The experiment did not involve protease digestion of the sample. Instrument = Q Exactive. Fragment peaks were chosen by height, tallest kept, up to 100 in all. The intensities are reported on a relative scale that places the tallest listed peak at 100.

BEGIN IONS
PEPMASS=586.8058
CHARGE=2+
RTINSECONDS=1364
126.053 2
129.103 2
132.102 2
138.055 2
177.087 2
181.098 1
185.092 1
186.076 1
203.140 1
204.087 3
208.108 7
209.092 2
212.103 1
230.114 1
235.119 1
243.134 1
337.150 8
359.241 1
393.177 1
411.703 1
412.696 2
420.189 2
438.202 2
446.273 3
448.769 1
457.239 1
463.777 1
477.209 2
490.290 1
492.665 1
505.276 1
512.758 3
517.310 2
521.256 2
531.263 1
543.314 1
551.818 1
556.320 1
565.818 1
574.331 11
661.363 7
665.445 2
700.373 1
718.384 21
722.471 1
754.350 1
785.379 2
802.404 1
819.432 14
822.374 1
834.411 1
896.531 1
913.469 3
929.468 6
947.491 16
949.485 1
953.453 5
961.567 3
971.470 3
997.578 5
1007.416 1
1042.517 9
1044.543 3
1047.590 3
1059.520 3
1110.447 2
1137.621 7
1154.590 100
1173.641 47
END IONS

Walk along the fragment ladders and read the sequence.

Taking the precursor at m/z 586.8058 with its charge of 2+, we get a neutral mass of 1171.597 Da.

The y-ion series, read from the C-terminus, with a start of 19.018 (water plus a proton):
y1 132.102: +113.084 = L/I
y2 203.140: +71.038 = A
y3 359.241: +156.101 = R
y4 446.273: +87.032 = S
y5 517.310: +71.037 = A
y6 574.331: +57.021 = G
y7 661.363: +87.032 = S
y8 718.384: +57.021 = G
y9 819.432: +101.048 = T
y10 947.491: +128.059 = Q
y11 1044.543: +97.052 = P
Step from the last y ion to MH+: 128.06 = Q

Matched peptide: QPQTGSGASRAL. Calculated mass: 1171.595 Da. The masses do not tell L from I, so that choice is not read from the ladders.

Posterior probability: 99%
Peaks accounted for: 132.102 is y1, 203.140 is y2, 208.108 is b2-H2O, 209.092 is b2-NH3, 337.150 is b3-NH3, 359.241 is y3, 438.202 is b4-NH3, 446.273 is y4, 517.310 is y5, 521.256 is b11^2, 556.320 is y6-H2O, 574.331 is y6, 661.363 is y7, 700.373 is y8-H2O, 718.384 is y8, 802.404 is y9-NH3, 819.432 is y9, 947.491 is y10, 953.453 is b10-NH3, 1044.543 is y11
Apparently also in the isolation window: APRKVLGSSTSA, 2+, precursor 587.33. Ions: 177.087 is y2, 665.445 is b6, 722.471 is b7, 896.531 is b9, 997.578 is b10